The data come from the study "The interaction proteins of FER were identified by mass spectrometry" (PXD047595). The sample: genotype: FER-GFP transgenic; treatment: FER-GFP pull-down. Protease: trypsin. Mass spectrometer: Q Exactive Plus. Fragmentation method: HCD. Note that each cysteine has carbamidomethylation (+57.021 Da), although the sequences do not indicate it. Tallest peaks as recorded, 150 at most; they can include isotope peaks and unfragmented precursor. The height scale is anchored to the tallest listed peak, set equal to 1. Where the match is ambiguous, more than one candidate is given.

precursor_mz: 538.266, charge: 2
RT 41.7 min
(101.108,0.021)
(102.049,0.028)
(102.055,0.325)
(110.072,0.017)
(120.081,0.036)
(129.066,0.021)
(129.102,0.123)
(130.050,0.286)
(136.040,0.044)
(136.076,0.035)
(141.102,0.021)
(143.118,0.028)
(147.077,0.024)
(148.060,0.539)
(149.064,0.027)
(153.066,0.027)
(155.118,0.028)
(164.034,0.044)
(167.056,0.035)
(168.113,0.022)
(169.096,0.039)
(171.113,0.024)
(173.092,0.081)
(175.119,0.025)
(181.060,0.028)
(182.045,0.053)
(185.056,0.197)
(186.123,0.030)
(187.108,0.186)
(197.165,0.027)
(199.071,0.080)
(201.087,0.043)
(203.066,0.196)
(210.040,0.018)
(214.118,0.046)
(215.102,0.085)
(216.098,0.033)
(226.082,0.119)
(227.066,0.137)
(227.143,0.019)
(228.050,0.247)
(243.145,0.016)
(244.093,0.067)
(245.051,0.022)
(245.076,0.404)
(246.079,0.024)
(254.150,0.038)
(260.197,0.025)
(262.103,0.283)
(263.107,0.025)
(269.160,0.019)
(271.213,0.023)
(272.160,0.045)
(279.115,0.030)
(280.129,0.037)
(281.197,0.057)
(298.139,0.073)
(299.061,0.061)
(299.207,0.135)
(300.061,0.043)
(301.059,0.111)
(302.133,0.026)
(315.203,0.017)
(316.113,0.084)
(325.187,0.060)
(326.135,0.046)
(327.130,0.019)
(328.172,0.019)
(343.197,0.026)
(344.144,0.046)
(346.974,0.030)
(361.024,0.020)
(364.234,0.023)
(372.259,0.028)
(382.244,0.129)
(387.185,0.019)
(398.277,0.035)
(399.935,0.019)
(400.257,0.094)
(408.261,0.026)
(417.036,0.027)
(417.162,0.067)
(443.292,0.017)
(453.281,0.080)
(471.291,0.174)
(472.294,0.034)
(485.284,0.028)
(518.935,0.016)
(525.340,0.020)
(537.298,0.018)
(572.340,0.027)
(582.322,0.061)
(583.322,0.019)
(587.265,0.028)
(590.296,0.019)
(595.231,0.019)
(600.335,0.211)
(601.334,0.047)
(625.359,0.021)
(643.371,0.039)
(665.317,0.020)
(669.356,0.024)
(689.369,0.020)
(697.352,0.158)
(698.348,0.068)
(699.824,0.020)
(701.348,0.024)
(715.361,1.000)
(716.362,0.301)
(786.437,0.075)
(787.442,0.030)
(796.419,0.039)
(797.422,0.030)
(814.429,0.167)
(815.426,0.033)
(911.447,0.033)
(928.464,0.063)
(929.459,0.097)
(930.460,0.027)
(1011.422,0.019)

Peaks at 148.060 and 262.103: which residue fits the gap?
That is a gap of 114.043, so it matches asparagine (N) (residue mass 114.043).

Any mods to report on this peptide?
The answer is no.

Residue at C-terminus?
Glutamate (E).

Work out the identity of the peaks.
y1 +E 148.060
y2 +N 262.103
b2 +KG 186.123
b3 +L 299.207
b4 +T 400.257
b5 +A 471.291
b6 +E 600.335
b7 +D 715.361
b8 +V 814.429
b9 +N 928.464
y1-H2O 130.050
y2-H2O 244.093
y2-NH3 245.076
y3-NH3 344.144
b2-H2O 168.113
b2-NH3 169.096
b3-H2O 281.197
b4-H2O 382.244
b5-H2O 453.281
b5-H2O++ 227.143
b6-H2O 582.322
b7-H2O 697.352
b8-H2O 796.419
b9-NH3 911.447
a1 101.108
a3 271.213
a4 372.259
a6 572.340
a8 786.437
internal GL-CO 143.118
internal GL 171.113
internal TA 173.092
internal DV-CO 187.108
internal AE 201.087
internal VN 214.118
internal DV 215.102
internal GLT-H2O 254.150
internal GLT 272.160
internal TAE 302.133
internal AED 316.113
internal GLTA 343.197
internal TAED 417.162
imm(E) 102.055
y1 isotope 149.064
y2-NH3 isotope 246.079
y2 isotope 263.107
b5 isotope 472.294
b6-H2O isotope 583.322
b6 isotope 601.334
b7 isotope 716.362
a8 isotope 787.442
b8-H2O isotope 797.422
b8 isotope 815.426

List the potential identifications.
KGLTAEDVNE
Est. probability: 99%

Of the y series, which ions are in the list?
y1 and y2.

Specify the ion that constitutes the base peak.
Assignment for m/z 715.361: b7, i.e. the first 7 residues (KGLTAED), charge 1+.

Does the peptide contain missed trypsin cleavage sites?
After K1; 1 in total.